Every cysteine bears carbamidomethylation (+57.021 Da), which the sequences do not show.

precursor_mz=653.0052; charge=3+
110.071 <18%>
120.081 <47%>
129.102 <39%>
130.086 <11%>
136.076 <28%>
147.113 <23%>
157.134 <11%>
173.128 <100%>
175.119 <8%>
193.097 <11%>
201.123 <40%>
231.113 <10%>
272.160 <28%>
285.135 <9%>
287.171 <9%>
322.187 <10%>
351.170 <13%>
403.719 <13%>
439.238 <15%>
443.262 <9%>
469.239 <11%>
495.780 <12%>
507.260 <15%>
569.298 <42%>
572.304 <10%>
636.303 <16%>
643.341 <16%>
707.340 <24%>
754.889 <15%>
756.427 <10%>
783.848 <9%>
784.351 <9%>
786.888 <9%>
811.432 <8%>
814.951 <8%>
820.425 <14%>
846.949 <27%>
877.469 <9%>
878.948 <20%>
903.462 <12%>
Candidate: SIALHFHALM[Oxidation]IAEGVGM[Oxidation]K
Estimated probability: 99%
Lower-ranked matches: -
Modifications: oxidation on M10 and oxidation on M17 | Molecular formula: C87H141N23O24S2 | Calculated mass: 1955.9961 Da | Mass error: -1.2 ppm | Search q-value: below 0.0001 | Source protein: Aldehyde oxidoreductase (SMUL_2101, A0AA86AMD8)
Ions assigned: 110.071 immonium H, 120.081 immonium F, 129.102 y1-H2O, 130.086 y1-NH3, 147.113 y1, 173.128 a2, 201.123 b2, 272.160 b3, 285.135 int(HF), 287.171 y3-CH4SO, 322.187 int(ALH), 351.170 y3, 403.719 b7++, 439.238 b8++, 443.262 y5-CH4SO, 495.780 b9++, 507.260 y5, 569.298 b10++, 572.304 y6-CH4SO, 636.303 y6, 643.341 y7-CH4SO, 707.340 y7, 754.889 y14-CH4SO++, 756.427 y8-CH4SO, 786.888 y14++, 820.425 y8, 846.949 y16-CH4SO++, 877.469 b8, 878.948 y16++, 903.462 y9-CH4SO

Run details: The study's record names Sulfurospirillum multivorans and Sulfurospirillum cavolei NBRC 109482. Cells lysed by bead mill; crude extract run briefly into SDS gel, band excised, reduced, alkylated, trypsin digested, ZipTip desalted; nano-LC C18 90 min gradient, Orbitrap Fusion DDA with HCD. Sample details: material: cells; extract: crude extract, short SDS gel cleanup. Proteolysis: trypsin. Acquired on Orbitrap Fusion with HCD.